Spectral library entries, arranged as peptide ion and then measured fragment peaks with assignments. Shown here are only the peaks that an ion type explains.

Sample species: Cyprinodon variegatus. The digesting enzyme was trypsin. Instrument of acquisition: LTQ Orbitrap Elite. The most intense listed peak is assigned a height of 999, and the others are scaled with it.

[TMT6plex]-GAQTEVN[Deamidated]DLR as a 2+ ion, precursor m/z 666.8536
101.071/24 = immonium Q,
102.055/30 = immonium E,
112.087/33 = immonium R-17,
158.093/87 = y1-17,
175.119/387 = y1,
201.124/69 = internal EV-28,
229.118/19 = internal EV,
230.170/311 = whole tag,
231.060/21 = internal N[Deamidated]D,
231.098/20 = internal TE,
259.197/20 = a1,
271.177/95 = y2-17,
287.192/61 = b1,
288.204/999 = y2,
330.234/93 = a2,
358.230/82 = b2,
386.204/26 = y3-17,
403.231/280 = y3,
458.295/56 = a3,
486.288/123 = b3,
501.231/53 = y4-17,
518.256/212 = y4,
559.341/47 = a4,
587.336/92 = b4,
688.382/103 = a5,
716.378/303 = b5,
815.449/23 = b6,
930.470/47 = b7,
1045.499/125 = b8,
1332.700/125 = precursor
Confidence: high

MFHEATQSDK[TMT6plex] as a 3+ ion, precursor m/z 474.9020
101.070/187 = immonium Q,
102.055/61 = immonium E,
104.053/258 = immonium M,
110.072/584 = immonium H,
120.081/70 = immonium F,
230.171/583 = whole tag,
239.114/117 = internal HE-28,
249.099/93 = internal HE-18,
251.121/152 = a2,
257.140/81 = internal FH-28,
267.109/392 = internal HE,
285.135/404 = internal FH,
320.135/144 = internal HEA-18,
338.146/119 = internal HEA,
376.276/999 = y1,
398.165/125 = b3-18,
414.177/267 = b7-18(2+),
416.175/565 = b3,
485.215/75 = internal FHEA,
491.303/592 = y2,
517.223/83 = a4,
545.218/269 = b4,
560.325/45 = y3-18,
578.335/586 = y3,
588.260/131 = a5,
616.255/143 = b5,
688.378/67 = y4-18,
689.366/230 = y4-17,
699.292/85 = b6-18,
706.396/33 = y4
Confidence: high

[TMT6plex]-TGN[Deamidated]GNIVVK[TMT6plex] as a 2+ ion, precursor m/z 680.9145
230.170/999 = whole tag,
285.156/39 = internal GNI,
287.098/27 = internal N[Deamidated]GN,
303.223/104 = a1,
331.218/117 = b1,
344.121/41 = internal GN[Deamidated]GN,
376.276/422 = y1,
388.239/39 = b2,
475.345/301 = y2,
503.266/401 = b3,
560.286/117 = b4,
574.413/217 = y3,
646.335/185 = a5,
674.331/628 = b5,
687.496/62 = y4,
759.419/311 = a6,
787.415/483 = b6,
858.486/52 = a7,
858.557/121 = y6,
886.483/301 = b7,
985.548/133 = b8,
1360.820/656 = precursor
Confidence: high

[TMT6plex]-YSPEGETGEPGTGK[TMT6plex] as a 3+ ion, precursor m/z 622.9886
102.055/283 = immonium E,
136.076/143 = immonium Y,
141.066/85 = internal TG-18,
155.081/175 = internal PG,
159.077/153 = internal TG,
187.071/174 = internal EG,
216.098/83 = internal GTG,
227.103/119 = internal PE,
230.170/908 = whole tag,
270.109/148 = internal GET-18,
288.120/100 = internal GET,
344.713/98 = y5(2+),
365.238/109 = a1,
376.276/328 = y1,
393.234/299 = b1,
433.297/570 = y2,
452.271/172 = a2,
480.265/789 = b2,
516.334/116 = y3-18,
534.346/228 = y3,
573.355/625 = y4-18,
591.365/810 = y4,
670.410/759 = y5-18,
678.367/154 = a4,
688.419/999 = y5,
706.361/707 = b4,
763.382/700 = b5,
864.427/163 = a6,
892.424/602 = b6,
993.471/223 = b7,
1050.493/149 = b8,
1151.539/146 = a9,
1179.537/992 = b9
Confidence: high